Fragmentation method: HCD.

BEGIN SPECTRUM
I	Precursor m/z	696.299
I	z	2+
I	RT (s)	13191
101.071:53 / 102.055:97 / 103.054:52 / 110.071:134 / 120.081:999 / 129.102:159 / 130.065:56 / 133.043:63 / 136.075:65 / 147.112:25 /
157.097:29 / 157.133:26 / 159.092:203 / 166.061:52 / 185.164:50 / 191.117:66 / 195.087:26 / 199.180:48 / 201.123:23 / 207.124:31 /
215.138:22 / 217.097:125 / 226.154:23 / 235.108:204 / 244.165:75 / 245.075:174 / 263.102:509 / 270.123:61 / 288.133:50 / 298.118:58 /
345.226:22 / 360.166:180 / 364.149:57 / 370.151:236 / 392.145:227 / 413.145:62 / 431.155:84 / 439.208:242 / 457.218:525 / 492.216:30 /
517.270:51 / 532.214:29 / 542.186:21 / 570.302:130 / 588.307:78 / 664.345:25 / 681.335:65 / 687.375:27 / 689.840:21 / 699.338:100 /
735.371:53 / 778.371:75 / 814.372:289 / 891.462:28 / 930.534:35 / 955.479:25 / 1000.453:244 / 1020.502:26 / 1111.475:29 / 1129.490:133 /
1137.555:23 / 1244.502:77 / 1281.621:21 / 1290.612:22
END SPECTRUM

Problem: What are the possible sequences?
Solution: FDEWDELPHGF
Assignment confidence: 0.99

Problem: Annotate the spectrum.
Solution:
mz,ion
102.055,Imm-E
110.071,Imm-H
120.081,Imm-F
159.092,Imm-W
195.087,internal HG
235.108,a2
245.075,internal DE
263.102,b2
360.166,y3
364.149,a3
392.145,b3
413.145,internal DEW-18
431.155,internal DEW
439.208,y4-18
457.218,y4
570.302,y5
681.335,y6-18
699.338,y6
814.372,y7
1000.453,y8
1111.475,y9-18
1129.490,y9

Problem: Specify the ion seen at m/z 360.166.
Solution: The peak at m/z 360.166 belongs to y3, i.e. the last 3 residues (HGF), charge 1+.

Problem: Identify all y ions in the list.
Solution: y3, y4, y5, y6, y7, y8 and y9.

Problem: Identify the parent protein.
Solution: Endosome/lysosome-associated apoptosis and autophagy regulator 1 (ELAPOR1, Q6UXG2), residues 124 to 134.

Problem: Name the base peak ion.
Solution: It is Imm-F at m/z 120.081: the immonium ion of phenylalanine.